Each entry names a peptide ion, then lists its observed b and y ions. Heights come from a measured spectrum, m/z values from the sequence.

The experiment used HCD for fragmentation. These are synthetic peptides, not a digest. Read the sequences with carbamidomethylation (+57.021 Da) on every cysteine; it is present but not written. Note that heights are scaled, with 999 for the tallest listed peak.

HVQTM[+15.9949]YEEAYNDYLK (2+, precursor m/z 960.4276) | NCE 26
147.11 140 y(1)
237.13 999 b(2)
260.20 200 y(2)
365.19 200 b(3)
423.26 220 y(3)
466.24 60 b(4)
538.29 100 y(4)
553.23 100 b(9)++
613.28 100 b(5)
634.77 50 b(10)++
652.33 160 y(5)
749.30 100 b(12)++
776.34 90 b(6)
815.39 90 y(6)
886.43 140 y(7)
905.38 80 b(7)
1015.47 90 y(8)
1105.46 170 b(9)
1144.52 80 y(9)
1268.53 80 b(10)
1307.58 110 y(10)
1454.61 70 y(11)
1497.60 150 b(12)
1555.66 130 y(12)
1660.66 60 b(13)
1683.72 290 y(13)
1773.74 70 b(14)

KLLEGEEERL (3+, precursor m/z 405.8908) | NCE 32
132.10 170 y(1)
242.19 90 b(2)
288.20 350 y(2)
355.27 390 b(3)
417.25 749 y(3)
484.31 90 b(4)
541.33 170 b(5)
546.29 999 y(4)
670.38 60 b(6)
675.33 100 y(5)
732.35 150 y(6)

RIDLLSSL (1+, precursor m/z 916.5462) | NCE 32
219.13 20 y(2)
270.19 100 b(2)
306.17 10 y(3)
385.22 999 b(3)
498.30 160 b(4)
611.39 90 b(5)
698.42 110 b(6)
785.45 150 b(7)

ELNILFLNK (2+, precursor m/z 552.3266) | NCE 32
147.11 90 y(1)
243.13 160 b(2)
261.16 569 y(2)
357.18 210 b(3)
374.24 420 y(3)
470.26 50 b(4)
521.31 769 y(4)
634.39 999 y(5)
747.48 280 y(6)
861.52 519 y(7)
974.60 20 y(8)